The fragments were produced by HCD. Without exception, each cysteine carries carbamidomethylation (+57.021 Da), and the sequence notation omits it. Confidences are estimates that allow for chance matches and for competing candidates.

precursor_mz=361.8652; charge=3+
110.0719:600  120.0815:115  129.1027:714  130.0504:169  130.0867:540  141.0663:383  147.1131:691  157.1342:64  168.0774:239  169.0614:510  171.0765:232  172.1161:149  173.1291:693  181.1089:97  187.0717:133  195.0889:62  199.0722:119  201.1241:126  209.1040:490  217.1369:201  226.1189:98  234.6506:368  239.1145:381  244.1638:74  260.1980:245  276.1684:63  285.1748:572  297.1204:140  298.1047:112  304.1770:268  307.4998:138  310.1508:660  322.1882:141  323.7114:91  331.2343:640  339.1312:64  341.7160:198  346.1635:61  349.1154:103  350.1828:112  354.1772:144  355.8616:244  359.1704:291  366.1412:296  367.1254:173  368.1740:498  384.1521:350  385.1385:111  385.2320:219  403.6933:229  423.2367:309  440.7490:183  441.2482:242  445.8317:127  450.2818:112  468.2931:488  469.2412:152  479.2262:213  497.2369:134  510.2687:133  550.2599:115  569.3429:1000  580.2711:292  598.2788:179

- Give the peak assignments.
  - y1+ +K, 147.11
- y2+ +L, 260.20
- y3+ +A, 331.23
- y4+ +H, 468.29
- y4++, 234.65
- y5+ +T, 569.34
- y5++, 285.17
- y6++ +I, 341.72
- y7++ +S, 385.23
- b9++, 469.24
- y1-H2O+, 129.10
- y1-NH3+, 130.09
- y4-H2O+, 450.28
- y5-H2O++, 276.17
- y8-H2O++, 440.75
- b2-H2O+, 168.08
- b2-NH3+, 169.06
- b3-H2O+, 297.12
- b3-NH3+, 298.10
- b4-H2O+, 384.15
- b4-NH3+, 385.14
- b5-H2O+, 497.24
- b6-H2O+, 598.28
- b7-H2O++, 368.17
- b8-H2O++, 403.69
- precursor-H2O+++, 355.86
- int SI-CO, 173.13
- int HA-CO, 181.11
- int GE, 187.07
- int SI, 201.12
- int HA, 209.10
- int TH, 239.11
- int THA, 310.15
- int HAL, 322.19
- int ITHA, 423.24
- immonium H, 110.07

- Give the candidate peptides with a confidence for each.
  QGESITHALK
Assignment confidence: near certain, 99%

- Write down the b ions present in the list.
  b9.